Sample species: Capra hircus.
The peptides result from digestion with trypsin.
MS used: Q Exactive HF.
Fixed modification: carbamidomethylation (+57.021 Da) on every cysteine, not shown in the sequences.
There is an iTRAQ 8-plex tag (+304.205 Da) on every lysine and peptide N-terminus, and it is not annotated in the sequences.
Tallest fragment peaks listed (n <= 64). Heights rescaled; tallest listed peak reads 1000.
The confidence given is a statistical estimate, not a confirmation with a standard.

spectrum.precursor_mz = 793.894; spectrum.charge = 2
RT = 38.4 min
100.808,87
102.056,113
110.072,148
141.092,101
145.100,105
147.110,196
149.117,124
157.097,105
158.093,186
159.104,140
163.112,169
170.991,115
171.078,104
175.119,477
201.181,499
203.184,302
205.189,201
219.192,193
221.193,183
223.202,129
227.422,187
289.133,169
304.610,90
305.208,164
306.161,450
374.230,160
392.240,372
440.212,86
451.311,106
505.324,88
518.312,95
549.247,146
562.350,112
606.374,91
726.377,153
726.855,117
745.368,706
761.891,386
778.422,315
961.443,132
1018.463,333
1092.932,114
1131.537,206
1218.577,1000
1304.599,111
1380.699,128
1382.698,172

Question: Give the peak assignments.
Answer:
175.119,y_1
306.161,y_2
549.247,y_4
392.240,b_1
505.324,b_2
562.350,b_3
778.422,b_5
158.093,y_1-NH3
289.133,y_2-NH3
745.368,y_6-CH4SO
961.443,y_8-CH4SO
1018.463,y_9-CH4SO
761.891,prec-CH4SO^2
102.056,imm(E)

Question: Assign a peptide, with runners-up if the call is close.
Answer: SLGTDLM[+15.9949]NEMR - 99%

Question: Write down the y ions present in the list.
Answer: y1, y2 and y4.

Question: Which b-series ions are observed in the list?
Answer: b1, b2, b3 and b5.

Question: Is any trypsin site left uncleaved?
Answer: Zero missed sites.

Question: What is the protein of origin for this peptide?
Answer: Integrin beta (ITGB1, A0A8C2RVX8), residues 197 to 207; the same sequence is also encoded elsewhere (other genes: 1).